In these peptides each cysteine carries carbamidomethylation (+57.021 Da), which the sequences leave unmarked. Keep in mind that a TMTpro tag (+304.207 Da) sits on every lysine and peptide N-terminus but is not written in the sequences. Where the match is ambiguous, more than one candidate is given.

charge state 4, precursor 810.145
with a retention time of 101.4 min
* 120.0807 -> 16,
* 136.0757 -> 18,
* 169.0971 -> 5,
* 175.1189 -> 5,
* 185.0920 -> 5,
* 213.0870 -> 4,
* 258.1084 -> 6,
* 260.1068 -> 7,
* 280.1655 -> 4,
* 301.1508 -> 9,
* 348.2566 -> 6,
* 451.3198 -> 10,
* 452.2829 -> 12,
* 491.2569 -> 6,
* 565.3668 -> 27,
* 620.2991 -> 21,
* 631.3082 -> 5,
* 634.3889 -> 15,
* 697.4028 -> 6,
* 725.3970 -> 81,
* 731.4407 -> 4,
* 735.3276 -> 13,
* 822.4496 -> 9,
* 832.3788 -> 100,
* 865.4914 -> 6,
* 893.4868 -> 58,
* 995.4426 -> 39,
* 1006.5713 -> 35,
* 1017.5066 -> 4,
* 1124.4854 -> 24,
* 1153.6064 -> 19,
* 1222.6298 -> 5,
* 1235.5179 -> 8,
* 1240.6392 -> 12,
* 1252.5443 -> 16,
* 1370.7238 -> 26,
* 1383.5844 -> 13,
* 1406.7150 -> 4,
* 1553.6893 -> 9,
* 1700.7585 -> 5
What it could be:
#1 FLCPAIM(+15.99)SPSLFGLMQEYPDEQTSR [very high, 99%]
PTMs: oxidation on M7 | Monoisotopic mass: 3236.5517 Da | Cleavages seen: 19 of 24 | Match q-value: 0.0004 | Protein: Ras/Rap GTPase-activating protein SynGAP (Syngap1, Q9QUH6) | Position in protein: 597-621 | Protein's organism: Rattus norvegicus | Precursor neutral mass: 3236.551 Da | Residues the ladder does not order: P9-L11, G13-L14, Q22-S24
Marked peaks: 120.0807 = F immonium | 136.0757 = Y immonium | 169.0971 = int(PA) | 175.1189 = y1 | 185.0920 = int(SP) | 213.0870 = int(PD) | 258.1084 = int(QE) | 260.1068 = int(MQ) | 452.2829 = b1 | 491.2569 = y4 | 565.3668 = b2 | 620.2991 = y5 | 697.4028 = a3 | 725.3970 = b3 | 735.3276 = y6 | 822.4496 = b4 | 832.3788 = y7 | 865.4914 = a5 | 893.4868 = b5 | 995.4426 = y8 | 1006.5713 = b6 | 1124.4854 = y9 | 1153.6064 = b7 | 1222.6298 = b8-H2O | 1235.5179 = y10-NH3 | 1240.6392 = b8 | 1252.5443 = y10 | 1383.5844 = y11 | 1406.7150 = b10-H2O | 1553.6893 = y13 | 1700.7585 = y14

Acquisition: Sample from Rattus norvegicus. The sample: material: hippocampus; time: young adult (8 weeks old at start); tmt mix: ethanol gavage and water gavage rats; fraction: 18. Digest: trypsin. These spectra were measured on Q Exactive HF.